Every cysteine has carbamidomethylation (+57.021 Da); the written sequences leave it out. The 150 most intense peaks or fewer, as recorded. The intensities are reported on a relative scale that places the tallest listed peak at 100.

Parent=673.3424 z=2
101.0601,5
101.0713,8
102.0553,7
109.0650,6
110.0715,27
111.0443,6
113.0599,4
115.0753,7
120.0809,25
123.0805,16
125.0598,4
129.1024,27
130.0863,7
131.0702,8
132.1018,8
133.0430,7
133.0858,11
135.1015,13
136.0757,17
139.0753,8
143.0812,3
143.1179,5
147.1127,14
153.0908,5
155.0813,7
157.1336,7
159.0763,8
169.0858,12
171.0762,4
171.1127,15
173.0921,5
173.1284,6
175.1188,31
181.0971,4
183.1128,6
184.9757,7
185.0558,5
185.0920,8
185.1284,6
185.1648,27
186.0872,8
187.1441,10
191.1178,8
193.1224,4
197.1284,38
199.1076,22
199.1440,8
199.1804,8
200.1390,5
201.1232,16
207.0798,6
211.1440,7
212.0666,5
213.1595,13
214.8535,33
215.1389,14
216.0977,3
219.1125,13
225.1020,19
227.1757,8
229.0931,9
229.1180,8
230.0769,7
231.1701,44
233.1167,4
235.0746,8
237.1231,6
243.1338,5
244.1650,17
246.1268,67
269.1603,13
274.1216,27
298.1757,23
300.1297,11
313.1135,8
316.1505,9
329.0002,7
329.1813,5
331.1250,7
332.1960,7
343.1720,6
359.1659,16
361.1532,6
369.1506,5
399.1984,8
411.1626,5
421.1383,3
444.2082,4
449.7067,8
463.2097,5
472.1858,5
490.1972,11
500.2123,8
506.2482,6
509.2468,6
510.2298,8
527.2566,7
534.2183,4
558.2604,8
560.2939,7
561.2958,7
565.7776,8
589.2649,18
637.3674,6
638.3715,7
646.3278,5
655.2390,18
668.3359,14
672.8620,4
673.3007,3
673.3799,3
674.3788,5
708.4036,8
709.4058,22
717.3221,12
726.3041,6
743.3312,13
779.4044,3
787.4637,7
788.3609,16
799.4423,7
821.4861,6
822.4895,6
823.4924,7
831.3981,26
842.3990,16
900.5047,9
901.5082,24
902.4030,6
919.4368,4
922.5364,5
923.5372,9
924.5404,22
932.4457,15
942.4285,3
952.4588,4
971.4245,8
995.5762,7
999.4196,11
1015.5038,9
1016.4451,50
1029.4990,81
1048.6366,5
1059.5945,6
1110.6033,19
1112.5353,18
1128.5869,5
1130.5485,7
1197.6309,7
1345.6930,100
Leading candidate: CISEVQANNVVL
Reliability: confident
Runners-up: n/a
Mods: only the fixed ones | Cleavages seen: 10 of 11 | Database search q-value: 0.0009 | From protein: Glucose-6-phosphate 1-dehydrogenase (G6PD, P11413) | Species: Homo sapiens | Neutral mass: 1344.670 Da
Explained peaks:
101.07 imm(Q)
102.06 imm(E)
132.10 y1
133.04 a1
213.16 y2-H2O
231.17 y2
246.13 a2
274.12 b2
361.15 b3
472.19 b4-H2O
490.20 b4
589.26 b5
717.32 b6
788.36 b7
902.40 b8
999.42 b9-NH3
1016.45 b9

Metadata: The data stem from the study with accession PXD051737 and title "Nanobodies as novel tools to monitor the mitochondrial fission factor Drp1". This sample is of Homo sapiens origin. Sample conditions: strain: U2OS; material: cell lysate pull-down (bound fraction); extract: nanotrap immunoprecipitation. Proteins were cut into peptides with trypsin. Analysis was carried out on Q Exactive HF. These are deconvoluted peaks, so an ion of higher charge, the precursor included, can appear at its 1+ m/z.